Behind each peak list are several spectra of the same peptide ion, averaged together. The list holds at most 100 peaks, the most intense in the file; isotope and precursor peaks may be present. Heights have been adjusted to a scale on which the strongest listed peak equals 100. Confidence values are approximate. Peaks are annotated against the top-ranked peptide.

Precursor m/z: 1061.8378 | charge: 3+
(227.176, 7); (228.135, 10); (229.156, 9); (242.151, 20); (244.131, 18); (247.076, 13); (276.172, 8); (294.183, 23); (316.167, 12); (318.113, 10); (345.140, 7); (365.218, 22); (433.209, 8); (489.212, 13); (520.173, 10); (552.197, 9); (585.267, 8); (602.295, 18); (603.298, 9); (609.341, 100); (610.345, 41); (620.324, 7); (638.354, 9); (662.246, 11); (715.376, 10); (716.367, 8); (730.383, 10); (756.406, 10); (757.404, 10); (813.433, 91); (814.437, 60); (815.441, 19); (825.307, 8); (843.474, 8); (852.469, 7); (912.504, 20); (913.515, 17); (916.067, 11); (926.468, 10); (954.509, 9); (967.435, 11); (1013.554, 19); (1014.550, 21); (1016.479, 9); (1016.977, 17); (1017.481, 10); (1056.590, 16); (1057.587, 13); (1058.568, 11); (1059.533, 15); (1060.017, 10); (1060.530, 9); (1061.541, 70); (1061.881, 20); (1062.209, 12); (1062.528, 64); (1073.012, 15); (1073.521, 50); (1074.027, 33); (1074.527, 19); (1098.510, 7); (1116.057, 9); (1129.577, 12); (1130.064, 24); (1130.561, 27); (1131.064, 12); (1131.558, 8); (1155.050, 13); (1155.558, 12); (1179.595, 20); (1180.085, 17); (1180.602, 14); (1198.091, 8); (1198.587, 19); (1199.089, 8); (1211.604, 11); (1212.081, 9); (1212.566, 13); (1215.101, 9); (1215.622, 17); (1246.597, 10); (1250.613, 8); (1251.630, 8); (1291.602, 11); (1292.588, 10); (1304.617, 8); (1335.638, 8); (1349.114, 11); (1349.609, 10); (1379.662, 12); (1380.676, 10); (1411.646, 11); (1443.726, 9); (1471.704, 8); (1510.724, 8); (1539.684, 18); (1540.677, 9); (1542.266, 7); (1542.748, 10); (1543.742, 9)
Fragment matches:
- int(VAA), 242.151
- y(2)-H2O+, 276.172
- y(2)+, 294.183
- int(PFA), 316.167
- int(AMD), 318.113
- y(3)+, 365.218
- int(PGGYN), 489.212
- int(PGGYNL), 602.295
- int(PGGYNL) M+1, 603.298
- y(5)+, 609.341
- y(5)+ M+1, 610.345
- y(6)+, 756.406
- y(7)+, 813.433
- y(7)+ M+1, 814.437
- y(7)+ M+2, 815.441
- y(8)+, 912.504
- y(8)+ M+1, 913.515
- y(9)+, 1013.554
- y(9)+ M+1, 1014.550
- b(11)-NH3+, 1129.577
- y(25)++, 1349.114
- y(25)++ M+1, 1349.609
- b(29)-NH3++, 1510.724
Proposed sequence: CTKPGGYNLIVAAMDSADYPCTVGFPFAFK (good, 90%)
Elemental formula: C146H215N33O41S3; Backbone bonds with an ion: 8 of 29; Stretches of unproven order: C1-G5, G6-C21, P26-F27, F29-K30

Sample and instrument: The origin of the sample is Escherichia coli. Peptides were fragmented with HCD.